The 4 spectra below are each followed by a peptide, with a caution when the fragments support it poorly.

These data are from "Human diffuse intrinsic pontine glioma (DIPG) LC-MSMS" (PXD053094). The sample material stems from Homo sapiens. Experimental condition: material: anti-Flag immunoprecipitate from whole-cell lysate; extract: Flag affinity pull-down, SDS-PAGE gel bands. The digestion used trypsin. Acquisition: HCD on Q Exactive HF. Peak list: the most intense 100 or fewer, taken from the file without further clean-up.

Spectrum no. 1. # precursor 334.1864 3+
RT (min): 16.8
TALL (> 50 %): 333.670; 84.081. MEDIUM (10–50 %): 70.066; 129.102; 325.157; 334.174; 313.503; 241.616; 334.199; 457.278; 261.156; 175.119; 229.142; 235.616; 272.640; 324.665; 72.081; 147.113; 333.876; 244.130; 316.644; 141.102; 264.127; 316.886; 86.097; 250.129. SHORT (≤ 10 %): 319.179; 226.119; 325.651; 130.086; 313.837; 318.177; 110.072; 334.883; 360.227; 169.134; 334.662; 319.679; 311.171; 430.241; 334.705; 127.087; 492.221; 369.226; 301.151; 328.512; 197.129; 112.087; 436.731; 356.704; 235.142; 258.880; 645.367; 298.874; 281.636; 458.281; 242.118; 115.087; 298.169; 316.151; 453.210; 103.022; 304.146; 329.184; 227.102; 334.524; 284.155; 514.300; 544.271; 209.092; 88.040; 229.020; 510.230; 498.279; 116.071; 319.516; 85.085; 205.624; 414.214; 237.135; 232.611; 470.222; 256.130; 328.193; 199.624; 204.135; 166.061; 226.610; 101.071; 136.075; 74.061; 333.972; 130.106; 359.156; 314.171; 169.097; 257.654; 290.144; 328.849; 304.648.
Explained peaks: 147.11: y1; 74.06: y1^2; 261.16: y2; 360.23: y3; 457.28: y4; 229.14: y4^2; 301.15: b2; 544.27: b4; 272.64: b4^2; 129.10: y1-H2O; 130.09: y1-NH3; 244.13: y2-NH3; 264.13: b4-NH3^2; 328.51: precursor-NH3^3; 311.17: internal-PVN; 359.16: internal-DKD; 70.07: imm. P; 72.08: imm. V; 84.08: imm. K-NH3; 88.04: imm. D; 85.09: imm. K-NH3 13C; 130.11: y1-H2O 13C; 328.85: precursor-NH3^3 13C; 458.28: y4 13C
Peptide: (+57.02)-KDKDPVNK
Conf.: leaning, 75%
Next best: other, doubtful, 25%

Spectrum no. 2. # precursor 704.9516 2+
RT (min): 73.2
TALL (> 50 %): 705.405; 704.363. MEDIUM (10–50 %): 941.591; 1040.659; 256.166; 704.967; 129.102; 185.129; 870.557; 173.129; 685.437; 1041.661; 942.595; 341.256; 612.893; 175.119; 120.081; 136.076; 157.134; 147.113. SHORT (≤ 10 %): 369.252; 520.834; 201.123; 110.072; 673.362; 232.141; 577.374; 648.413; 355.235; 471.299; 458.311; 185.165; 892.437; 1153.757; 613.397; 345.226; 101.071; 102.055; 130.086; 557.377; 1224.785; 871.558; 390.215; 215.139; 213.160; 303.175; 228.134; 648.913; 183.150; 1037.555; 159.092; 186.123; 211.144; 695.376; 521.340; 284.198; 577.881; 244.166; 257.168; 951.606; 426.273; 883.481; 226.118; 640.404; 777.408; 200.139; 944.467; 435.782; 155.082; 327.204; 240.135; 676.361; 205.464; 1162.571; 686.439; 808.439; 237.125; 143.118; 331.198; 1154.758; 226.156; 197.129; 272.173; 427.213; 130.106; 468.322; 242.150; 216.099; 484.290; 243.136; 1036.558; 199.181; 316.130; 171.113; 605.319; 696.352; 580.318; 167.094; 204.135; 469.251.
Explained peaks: none
Peptide: no reliable match

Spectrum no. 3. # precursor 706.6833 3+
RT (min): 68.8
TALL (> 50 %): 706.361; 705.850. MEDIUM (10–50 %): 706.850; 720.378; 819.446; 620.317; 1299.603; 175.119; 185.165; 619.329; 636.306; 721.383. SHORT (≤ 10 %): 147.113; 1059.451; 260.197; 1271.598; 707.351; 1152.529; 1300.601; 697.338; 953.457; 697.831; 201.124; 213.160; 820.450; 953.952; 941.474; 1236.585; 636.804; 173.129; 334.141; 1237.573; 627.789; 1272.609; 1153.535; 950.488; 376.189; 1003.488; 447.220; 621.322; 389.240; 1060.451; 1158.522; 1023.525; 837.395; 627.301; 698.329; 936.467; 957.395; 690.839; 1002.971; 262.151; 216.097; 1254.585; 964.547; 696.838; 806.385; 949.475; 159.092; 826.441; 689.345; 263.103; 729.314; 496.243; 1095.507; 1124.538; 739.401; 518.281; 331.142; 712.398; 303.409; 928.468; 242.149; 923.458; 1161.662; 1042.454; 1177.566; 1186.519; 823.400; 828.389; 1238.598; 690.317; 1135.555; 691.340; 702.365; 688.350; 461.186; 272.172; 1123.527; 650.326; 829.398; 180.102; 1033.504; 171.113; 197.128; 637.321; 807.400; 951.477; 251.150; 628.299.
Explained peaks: 147.11: y1; 260.20: y2; 389.24: y3; 518.28: y4; 619.33: y5; 720.38: y6; 819.45: y7; 1002.97: y18^2; 213.16: b2; 712.40: b6; 826.44: b7; 923.46: b8; 1095.51: b10; 1152.53: b11; 1299.60: b12; 702.37: y6-H2O; 1177.57: y11-H2O; 185.17: a2; 1124.54: a11; 1271.60: a12; 461.19: internal-TTEE; 721.38: y6 13C; 820.45: y7 13C; 1153.54: b11 13C; 1272.61: a12 13C; 1300.60: b12 13C
Peptide: IVDRIDND(-18.01)GDGFVTTEELK
Conf.: tentative, 45%
Next best: IVDRIDNDGD(-18.01)GFVTTEELK, tentative, 40%; other, doubtful, 15%
Same sequence; the site is what is uncertain.
Protein match: Reticulocalbin-1 (RCN1, Q15293)

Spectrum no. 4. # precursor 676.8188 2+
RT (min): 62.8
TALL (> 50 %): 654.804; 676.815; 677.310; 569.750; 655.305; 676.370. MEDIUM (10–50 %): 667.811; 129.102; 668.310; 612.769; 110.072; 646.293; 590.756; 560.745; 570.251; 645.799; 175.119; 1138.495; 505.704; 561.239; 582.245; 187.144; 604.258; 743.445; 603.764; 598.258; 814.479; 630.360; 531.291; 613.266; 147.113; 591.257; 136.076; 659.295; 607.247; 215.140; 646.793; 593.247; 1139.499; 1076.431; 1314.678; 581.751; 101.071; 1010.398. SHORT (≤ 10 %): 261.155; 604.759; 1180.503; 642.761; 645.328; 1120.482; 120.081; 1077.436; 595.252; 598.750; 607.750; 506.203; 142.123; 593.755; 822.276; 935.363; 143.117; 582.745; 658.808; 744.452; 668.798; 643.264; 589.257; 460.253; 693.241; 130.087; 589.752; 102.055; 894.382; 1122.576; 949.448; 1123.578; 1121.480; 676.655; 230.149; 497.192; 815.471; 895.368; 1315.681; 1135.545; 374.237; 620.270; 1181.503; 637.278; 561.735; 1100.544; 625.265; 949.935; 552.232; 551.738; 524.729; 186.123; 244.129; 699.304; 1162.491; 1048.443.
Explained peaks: 147.11: y1; 261.16: y2; 374.24: y3; 1138.50: y9; 569.75: y9^2; 620.27: y10^2; 215.14: b2; 129.10: y1-H2O; 130.09: y1-NH3; 244.13: y2-NH3; 894.38: y7-H2O; 895.37: y7-NH3; 1120.48: y9-H2O; 560.75: y9-H2O^2; 561.24: y9-NH3^2; 187.14: a2; 667.81: precursor-H2O^2; 676.82: precursor^2; 102.06: imm. E; 561.74: y9-NH3^2 13C; 570.25: y9^2 13C; 668.31: precursor-H2O^2 13C; 677.31: precursor^2 13C; 1121.48: y9-H2O 13C; 1139.50: y9 13C
Peptide: LTPEEEEILNK plus a calcium ion in place of two protons (+37.947 Da), site not determined
Conf.: fairly confident, 90%
Protein match: Small ribosomal subunit protein eS8 (RPS8, P62241)